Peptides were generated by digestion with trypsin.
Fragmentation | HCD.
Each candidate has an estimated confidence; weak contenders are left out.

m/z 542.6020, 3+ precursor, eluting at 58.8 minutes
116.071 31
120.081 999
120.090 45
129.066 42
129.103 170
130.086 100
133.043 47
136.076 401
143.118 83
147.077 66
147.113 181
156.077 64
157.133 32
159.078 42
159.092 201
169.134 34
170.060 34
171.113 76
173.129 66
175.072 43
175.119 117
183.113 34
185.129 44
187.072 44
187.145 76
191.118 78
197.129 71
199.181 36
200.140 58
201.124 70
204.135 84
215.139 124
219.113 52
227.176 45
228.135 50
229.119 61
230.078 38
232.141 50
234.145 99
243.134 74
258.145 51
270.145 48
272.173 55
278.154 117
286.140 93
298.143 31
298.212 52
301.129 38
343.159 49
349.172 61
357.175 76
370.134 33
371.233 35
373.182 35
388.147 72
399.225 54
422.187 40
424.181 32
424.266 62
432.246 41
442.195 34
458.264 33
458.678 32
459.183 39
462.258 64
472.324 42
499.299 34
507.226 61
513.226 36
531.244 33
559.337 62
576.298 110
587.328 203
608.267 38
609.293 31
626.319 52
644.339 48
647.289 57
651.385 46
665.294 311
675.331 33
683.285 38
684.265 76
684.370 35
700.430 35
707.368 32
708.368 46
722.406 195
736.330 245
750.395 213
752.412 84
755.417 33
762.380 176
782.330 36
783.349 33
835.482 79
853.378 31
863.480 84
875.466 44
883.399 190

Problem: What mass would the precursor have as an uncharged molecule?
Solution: 1624.784 Da, found by subtracting 1.00728 from the m/z and multiplying the difference by 3.

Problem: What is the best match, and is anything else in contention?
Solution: SSLGIDAVFAGTNDMK
Reliability: 99%
Close rivals: none in contention

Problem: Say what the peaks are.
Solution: 120.08: immonium F, 665.29: y6, 736.33: y7, 883.40: y8, 147.11: y1, 129.10: y1-H2O, 278.15: y2, 130.09: y1-NH3, 286.14: int GID, 357.18: int GIDA, 388.15: int GTND, 147.08: a2, 507.23: y4, 647.29: y6-H2O, 399.23: int LGID, 626.32: b7-H2O, 258.15: int SLG, 270.15: b3-H2O, 175.07: b2, 608.27: y5, 371.23: int SLGI, 458.26: b5

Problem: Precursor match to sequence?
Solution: Computed m/z 542.5995, giving +4.6 ppm error.